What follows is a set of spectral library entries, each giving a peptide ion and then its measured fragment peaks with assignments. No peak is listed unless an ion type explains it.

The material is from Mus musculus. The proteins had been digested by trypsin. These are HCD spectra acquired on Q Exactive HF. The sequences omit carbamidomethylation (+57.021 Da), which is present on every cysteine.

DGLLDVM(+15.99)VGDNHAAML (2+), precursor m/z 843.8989
173.056	85	b2
258.144	288	a3
263.141	108	y2
286.139	999	b3
342.200	45	internal LLD
362.137	78	internal DVM(+15.99)
399.223	97	b4
496.238	83	b5-H2O
514.249	144	b5
613.316	48	b6
656.317	55	y6
828.361	204	y8
927.428	116	y9
1074.467	116	y10
1173.523	68	y11
1224.557	67	y12-CH4SO
Confidence in the match: 99%

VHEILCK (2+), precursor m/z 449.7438
129.102	999	y1-H2O
130.087	285	y1-NH3
133.043	292	immonium C(cam)
147.113	396	y1
209.140	202	a2
237.136	513	b2
307.143	419	y2
366.178	154	b3
391.207	122	y6-H2O 2+
400.209	763	y6 2+
420.227	174	y3
533.311	102	y4
662.355	297	y5
Confidence in the match: 99%

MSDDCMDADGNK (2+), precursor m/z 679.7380
129.102	892	y1-H2O
130.086	309	y1-NH3
133.043	457	immonium C(cam)
147.113	641	y1
191.085	999	a2
219.080	420	b2
316.095	188	b3-H2O
318.090	207	internal SDD
318.177	715	y3
334.104	175	b3
391.090	188	internal DDC
407.105	139	internal DCM
433.204	400	y4
449.133	195	b4
504.240	452	y5
619.266	708	y6
750.309	509	y7
910.339	406	y8
1025.361	331	y9
1140.399	481	y10
1227.419	507	y11
Confidence in the match: 99%